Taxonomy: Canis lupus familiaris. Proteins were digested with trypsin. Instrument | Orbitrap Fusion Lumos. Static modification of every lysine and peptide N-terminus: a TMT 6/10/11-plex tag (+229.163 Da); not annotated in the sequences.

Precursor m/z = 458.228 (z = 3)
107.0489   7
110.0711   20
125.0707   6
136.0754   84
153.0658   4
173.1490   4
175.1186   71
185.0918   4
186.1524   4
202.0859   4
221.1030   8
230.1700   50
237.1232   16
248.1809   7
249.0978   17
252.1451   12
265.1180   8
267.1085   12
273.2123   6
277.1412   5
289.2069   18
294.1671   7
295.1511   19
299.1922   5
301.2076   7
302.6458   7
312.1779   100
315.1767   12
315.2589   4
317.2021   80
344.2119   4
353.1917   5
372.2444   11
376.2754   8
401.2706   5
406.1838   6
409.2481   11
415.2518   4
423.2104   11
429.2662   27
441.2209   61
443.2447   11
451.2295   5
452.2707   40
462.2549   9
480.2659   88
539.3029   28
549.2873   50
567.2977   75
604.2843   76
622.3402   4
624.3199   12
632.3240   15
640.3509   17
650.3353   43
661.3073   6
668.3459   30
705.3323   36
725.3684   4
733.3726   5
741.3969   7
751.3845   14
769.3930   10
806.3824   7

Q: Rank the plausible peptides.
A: SYSTTYEHR
Estimated confidence: almost certain, 99%

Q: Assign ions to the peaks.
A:
imm. H 110.0711
imm. Y 136.0754
y(1) 175.1186
cleaved tag 230.1700
internal TY-CO 237.1232
internal EH-H2O 249.0978
internal TY 265.1180
internal EH 267.1085
a(1) 289.2069
y(2)-H2O 294.1671
y(2)-NH3 295.1511
y(4)++ 302.6458
y(2) 312.1779
b(1) 317.2021
y(3)-H2O 423.2104
y(3) 441.2209
a(2) 452.2707
b(2)-H2O 462.2549
b(2) 480.2659
a(3) 539.3029
b(3)-H2O 549.2873
b(3) 567.2977
y(4) 604.2843
a(4) 640.3509
b(4)-H2O 650.3353
b(4) 668.3459
y(5) 705.3323
a(5) 741.3969
b(5)-H2O 751.3845
b(5) 769.3930
y(6) 806.3824

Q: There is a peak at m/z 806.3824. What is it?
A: m/z 806.3824 is identified as y(6), representing the last 6 residues (TTYEHR), charge 1+.

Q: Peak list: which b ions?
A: b1, b2, b3, b4 and b5.

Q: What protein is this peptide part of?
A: Amino acid transporter (SLC1A5, K7ZSN9), residues 204 to 212.

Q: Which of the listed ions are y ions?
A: y1, y2, y3, y4, y5 and y6.